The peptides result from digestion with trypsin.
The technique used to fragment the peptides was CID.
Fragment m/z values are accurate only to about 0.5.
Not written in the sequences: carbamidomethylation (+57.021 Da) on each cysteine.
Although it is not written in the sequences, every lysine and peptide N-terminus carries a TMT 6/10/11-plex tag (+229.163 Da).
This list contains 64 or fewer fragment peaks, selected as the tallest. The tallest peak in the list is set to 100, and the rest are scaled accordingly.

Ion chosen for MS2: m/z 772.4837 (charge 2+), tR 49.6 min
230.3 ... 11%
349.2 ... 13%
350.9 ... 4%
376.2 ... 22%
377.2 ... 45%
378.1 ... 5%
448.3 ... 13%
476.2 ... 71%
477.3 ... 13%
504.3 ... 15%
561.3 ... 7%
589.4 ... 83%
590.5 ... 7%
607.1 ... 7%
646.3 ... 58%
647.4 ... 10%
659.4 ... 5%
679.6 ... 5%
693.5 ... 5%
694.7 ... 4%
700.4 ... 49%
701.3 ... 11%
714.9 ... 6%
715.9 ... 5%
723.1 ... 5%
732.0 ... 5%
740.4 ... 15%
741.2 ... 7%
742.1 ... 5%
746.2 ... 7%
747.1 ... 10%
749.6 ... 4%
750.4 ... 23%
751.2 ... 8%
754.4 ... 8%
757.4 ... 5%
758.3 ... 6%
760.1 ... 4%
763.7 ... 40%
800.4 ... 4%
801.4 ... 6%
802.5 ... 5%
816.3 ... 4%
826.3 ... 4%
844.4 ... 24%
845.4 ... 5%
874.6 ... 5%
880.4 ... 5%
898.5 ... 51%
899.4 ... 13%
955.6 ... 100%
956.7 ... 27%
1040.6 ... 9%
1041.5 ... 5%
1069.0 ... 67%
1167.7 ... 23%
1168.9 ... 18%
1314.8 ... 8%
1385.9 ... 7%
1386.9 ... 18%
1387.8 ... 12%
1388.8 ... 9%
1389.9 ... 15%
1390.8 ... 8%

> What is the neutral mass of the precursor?
1542.953 Da, obtained as 2 × (m/z − 1.00728).

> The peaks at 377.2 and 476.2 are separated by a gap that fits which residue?
Gap of 99.0 observed, consistent with residue mass 99.1 for valine (V).

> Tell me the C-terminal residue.
Lysine [K].

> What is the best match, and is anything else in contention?
* FVLGPTPVQK | 99%

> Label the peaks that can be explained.
349.2 is a1, 376.2 is y1, 377.2 is b1, 378.1 is b1 M+1, 448.3 is a2, 476.2 is b2, 477.3 is b2 M+1, 504.3 is y2, 561.3 is a3, 589.4 is b3, 590.5 is b3 M+1, 646.3 is b4, 647.4 is b4 M+1, 700.4 is y4, 701.3 is y4 M+1, 763.7 is precursor-18^2+, 801.4 is y5, 844.4 is b6, 845.4 is b6 M+1, 898.5 is y6, 899.4 is y6 M+1, 955.6 is y7, 956.7 is y7 M+1, 1040.6 is b8, 1041.5 is b8 M+1, 1167.7 is y9, 1168.9 is y9 M+1

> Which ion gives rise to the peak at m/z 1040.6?
At m/z 1040.6 the ion is b8, which denotes the first 8 residues (FVLGPTPV), charge 1+.

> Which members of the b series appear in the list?
b1, b2, b3, b4, b6 and b8.

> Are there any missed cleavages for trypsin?
Count: 0.

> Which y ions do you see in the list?
y1, y2, y4, y5, y6, y7 and y9.